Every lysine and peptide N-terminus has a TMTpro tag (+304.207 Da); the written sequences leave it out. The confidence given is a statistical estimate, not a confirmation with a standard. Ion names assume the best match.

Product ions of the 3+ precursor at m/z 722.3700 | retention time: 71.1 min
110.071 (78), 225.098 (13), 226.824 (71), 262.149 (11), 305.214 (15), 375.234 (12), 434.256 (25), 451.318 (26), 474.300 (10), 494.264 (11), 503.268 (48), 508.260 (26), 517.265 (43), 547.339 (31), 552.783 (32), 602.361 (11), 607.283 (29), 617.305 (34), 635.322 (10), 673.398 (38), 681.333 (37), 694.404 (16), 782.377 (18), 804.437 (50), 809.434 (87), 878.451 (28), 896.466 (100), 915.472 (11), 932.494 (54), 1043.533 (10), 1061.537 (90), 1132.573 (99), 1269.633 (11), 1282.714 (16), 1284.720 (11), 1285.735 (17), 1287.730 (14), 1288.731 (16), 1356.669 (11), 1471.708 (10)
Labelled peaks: {"b5": 896.466, "y10": 1132.573, "y9": 1061.537, "b4": 809.434, "imm. H": 110.071, "y8": 932.494, "y7": 804.437, "b6^2": 517.265, "y6": 673.398, "b9^2": 681.333, "b8^2": 617.305, "b7^2": 552.783, "b2": 547.339, "b5-18": 878.451, "b6-18^2": 508.260, "b1": 434.256, "b11^2": 782.377, "b3": 694.404, "tag ion": 305.214, "internal SH": 225.098, "y3": 375.234, "y2": 262.149, "y8-17": 915.472, "y5": 602.361, "y11": 1269.633, "y12": 1356.669, "y9-18": 1043.533, "y4": 474.300, "y11^2": 635.322}
Leading candidate: ELFDSHAEQMAQVISR
Chance of being right: 0.99
Monoisotopic mass: 2164.0907 Da
Matched intensity: 79%
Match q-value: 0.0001
Species: Bdellovibrio bacteriovorus
Observed mass: 2164.088 Da
Stretches of unproven order: S15-R16

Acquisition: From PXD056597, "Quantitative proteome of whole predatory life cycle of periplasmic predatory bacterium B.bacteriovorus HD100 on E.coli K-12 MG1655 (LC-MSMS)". Sample from Bdellovibrio bacteriovorus HD100. Experimental condition: strain: HD100 and K-12 MG1655; material: cell pellet; genotype: wild type; medium: Ca/HEPES buffer. The enzyme used for digestion was trypsin. The measurements were made on Orbitrap Fusion Lumos.